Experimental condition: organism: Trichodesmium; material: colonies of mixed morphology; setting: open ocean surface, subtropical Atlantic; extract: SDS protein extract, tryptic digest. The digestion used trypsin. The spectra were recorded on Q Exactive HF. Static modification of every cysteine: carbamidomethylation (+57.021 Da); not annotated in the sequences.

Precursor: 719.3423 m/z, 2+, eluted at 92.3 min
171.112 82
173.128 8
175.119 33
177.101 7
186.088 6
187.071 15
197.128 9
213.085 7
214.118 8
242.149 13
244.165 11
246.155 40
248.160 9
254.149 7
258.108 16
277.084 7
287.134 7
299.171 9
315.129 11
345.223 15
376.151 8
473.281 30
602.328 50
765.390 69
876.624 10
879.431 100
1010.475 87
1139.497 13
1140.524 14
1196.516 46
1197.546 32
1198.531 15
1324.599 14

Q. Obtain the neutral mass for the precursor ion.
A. 1436.670 Da, where the mass equals 2 times (m/z − 1.00728).

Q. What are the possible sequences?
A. LGAGEMNYEQVAR
Match probability: 99%

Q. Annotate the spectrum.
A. 171.112 -> b2, 175.119 -> y1, 186.088 -> int. GAG, 187.071 -> int. GE, 242.149 -> b3, 246.155 -> y2, 258.108 -> int. EQ, 299.171 -> b4, 315.129 -> int. GAGE, 345.223 -> y3, 473.281 -> y4, 602.328 -> y5, 765.390 -> y6, 879.431 -> y7, 1010.475 -> y8, 1139.497 -> y9, 1196.516 -> y10, 1324.599 -> y12

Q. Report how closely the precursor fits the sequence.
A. Compared with the calculated m/z (719.3432), the error amounts to -1.2 ppm.